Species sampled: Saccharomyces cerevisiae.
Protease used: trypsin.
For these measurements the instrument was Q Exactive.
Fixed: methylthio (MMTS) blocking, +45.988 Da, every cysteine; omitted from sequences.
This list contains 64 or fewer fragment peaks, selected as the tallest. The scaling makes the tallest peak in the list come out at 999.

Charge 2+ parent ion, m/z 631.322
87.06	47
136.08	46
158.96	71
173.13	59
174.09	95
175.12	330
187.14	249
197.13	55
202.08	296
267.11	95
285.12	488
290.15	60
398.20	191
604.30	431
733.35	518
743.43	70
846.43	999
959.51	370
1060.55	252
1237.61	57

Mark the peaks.
846.43 y7, 733.35 y6, 285.12 b3-H2O, 604.30 y5, 959.51 y8, 175.12 y1, 202.08 b2, 1060.55 y9, 398.20 b4-H2O, 174.09 a2, 290.15 y2, 87.06 a1

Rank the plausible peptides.
- NSTILESNIDR - secure, 99%

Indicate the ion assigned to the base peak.
m/z 846.43 corresponds to y7, i.e. the last 7 residues (LESNIDR), charge 1+.